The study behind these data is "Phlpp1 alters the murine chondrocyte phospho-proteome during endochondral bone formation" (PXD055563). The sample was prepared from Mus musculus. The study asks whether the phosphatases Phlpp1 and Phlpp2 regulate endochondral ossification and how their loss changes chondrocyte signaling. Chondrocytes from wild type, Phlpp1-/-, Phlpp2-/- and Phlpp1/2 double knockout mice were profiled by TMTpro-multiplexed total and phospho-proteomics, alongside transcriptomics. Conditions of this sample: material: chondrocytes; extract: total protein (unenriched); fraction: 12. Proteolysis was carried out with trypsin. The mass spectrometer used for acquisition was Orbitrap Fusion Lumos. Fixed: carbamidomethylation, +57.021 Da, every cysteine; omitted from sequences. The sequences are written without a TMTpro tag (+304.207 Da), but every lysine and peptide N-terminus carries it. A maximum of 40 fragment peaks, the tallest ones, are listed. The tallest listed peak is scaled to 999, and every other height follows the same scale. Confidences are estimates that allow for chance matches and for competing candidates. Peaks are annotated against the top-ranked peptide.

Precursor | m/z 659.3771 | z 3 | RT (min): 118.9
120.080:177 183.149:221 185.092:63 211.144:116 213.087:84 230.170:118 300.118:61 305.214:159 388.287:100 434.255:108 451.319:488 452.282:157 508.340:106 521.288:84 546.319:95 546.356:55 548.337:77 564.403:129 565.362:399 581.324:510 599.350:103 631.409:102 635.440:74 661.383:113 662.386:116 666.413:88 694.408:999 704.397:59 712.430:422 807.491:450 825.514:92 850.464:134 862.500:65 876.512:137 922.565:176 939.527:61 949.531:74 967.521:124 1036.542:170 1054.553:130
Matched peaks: imm(F) 120.08, int PL-CO 183.15, int SP 185.09, int PL 211.14, whole tag 305.21, y1 451.32, b1 452.28, y2-NH3 548.34, y2 565.36, b2 581.32, a3 666.41, b3 694.41, y3 712.43, b4 807.49, y4 825.51, y5 922.57, a5 939.53, b5 967.52, b6-H2O 1036.54, b6 1054.55
Peptide matches:
* FELLCSPLFNK [0.99]
PTMs: only the fixed ones | Molecular formula: C80[13C]14H148N16[15N]4O23S | Calculated mass: 1975.1098 Da | Precursor error: -0.2 ppm | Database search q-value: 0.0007 | Source protein: Heat shock 70 kDa protein 14 (Hspa14, Q99M31) | Residues: 300-310 | Organism: Mus musculus | Order not shown by the fragments: none